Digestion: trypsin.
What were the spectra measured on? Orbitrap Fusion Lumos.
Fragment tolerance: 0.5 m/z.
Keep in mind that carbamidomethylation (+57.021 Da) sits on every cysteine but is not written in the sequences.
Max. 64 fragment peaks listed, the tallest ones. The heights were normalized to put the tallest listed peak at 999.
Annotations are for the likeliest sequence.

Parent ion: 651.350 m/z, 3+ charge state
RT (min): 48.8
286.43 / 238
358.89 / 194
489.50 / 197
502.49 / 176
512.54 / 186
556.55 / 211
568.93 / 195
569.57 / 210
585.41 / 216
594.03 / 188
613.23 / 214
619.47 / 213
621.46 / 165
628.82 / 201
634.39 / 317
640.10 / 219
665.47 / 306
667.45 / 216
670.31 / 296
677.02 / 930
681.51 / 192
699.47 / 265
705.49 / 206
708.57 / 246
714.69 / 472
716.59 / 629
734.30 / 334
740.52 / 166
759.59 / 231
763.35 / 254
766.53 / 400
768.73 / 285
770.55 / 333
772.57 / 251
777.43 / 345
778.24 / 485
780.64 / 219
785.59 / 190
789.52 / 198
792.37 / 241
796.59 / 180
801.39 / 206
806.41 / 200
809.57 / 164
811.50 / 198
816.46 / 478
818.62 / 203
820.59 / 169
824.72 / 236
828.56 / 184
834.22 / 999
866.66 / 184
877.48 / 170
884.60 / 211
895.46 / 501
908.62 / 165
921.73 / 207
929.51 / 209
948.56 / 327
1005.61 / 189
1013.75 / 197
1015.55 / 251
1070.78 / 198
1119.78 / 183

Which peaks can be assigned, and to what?
502.49 [y5]; 512.54 [y9^2]; 568.93 [y10^2]; 594.03 [b11^2]; 665.47 [y6]; 734.30 [y13^2]; 766.53 [y7]; 777.43 [y14^2]; 809.57 [b15-18^2]; 816.46 [b8]; 818.62 [b15^2]; 834.22 [y15^2]; 877.48 [y8-18]; 895.46 [y8]; 929.51 [b9]

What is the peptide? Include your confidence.
DGIISKSDLKETYGQLGK
Assignment confidence: 99%
Other possibilities: nothing close